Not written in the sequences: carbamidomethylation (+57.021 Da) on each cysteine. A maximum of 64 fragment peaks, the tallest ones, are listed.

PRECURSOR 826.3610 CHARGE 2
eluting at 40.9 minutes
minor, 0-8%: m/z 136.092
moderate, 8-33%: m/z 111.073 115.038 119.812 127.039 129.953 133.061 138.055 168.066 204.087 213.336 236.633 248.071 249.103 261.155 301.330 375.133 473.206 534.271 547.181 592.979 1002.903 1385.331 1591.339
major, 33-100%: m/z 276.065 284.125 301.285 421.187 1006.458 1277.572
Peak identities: 248.071 a2 | 261.155 y2 | 276.065 b2 | 375.133 b3 | 421.187 y3 | 534.271 y4 | 547.181 b5 | 1006.458 y8 | 1277.572 y11
Leading candidate: DCVGDVTENQICNK, very strong, 99%
PTMs: only the fixed ones
Theoretical neutral mass: 1650.6978 Da
Bonds covered: 7 of 13
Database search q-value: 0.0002
Protein match: Thrombospondin-1 (THBS1, P07996)
Position in protein: 530-543
Taxon: Homo sapiens

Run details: Sample organism: Homo sapiens. Proteolytic enzyme: trypsin. The instrument was Q Exactive HF-X, and the fragmentation method was HCD.